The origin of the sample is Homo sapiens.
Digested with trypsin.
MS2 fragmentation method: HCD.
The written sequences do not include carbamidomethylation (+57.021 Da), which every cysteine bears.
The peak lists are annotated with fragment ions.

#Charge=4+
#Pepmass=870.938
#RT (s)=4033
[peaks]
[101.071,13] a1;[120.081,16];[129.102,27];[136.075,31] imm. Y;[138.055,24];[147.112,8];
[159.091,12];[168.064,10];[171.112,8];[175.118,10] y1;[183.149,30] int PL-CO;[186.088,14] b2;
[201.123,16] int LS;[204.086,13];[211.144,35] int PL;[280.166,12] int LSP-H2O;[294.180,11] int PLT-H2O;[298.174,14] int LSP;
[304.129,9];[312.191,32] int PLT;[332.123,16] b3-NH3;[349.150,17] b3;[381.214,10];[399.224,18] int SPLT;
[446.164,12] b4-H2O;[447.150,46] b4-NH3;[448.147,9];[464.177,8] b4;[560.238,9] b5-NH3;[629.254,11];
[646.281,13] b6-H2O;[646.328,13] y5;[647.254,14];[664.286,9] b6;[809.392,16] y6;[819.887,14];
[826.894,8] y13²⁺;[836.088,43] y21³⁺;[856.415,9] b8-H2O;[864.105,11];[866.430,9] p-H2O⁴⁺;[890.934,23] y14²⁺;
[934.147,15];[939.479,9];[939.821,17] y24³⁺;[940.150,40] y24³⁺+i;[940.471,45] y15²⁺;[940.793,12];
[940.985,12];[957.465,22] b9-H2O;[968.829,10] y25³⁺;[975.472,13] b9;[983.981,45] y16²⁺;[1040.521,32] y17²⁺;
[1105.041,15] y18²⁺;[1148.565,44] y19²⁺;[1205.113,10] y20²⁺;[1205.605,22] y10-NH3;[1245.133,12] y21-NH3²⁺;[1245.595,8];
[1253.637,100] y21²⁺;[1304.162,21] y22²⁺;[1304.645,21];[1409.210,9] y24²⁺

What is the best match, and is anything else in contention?
QGYDLSPLTPLSELSVQCNRGEVKYPLCTR
ID confidence: 0.99
Lower-ranked matches: none close

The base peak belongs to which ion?
The peak at m/z 1253.637 is assigned to y21²⁺, which represents the last 21 residues (PLSELSVQCNRGEVKYPLCTR), charge 2+.

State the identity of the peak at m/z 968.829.
The m/z 968.829 peak is y25³⁺, meaning the last 25 residues (SPLTPLSELSVQCNRGEVKYPLCTR), charge 3+.

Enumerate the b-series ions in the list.
b2, b3, b4, b6 and b9.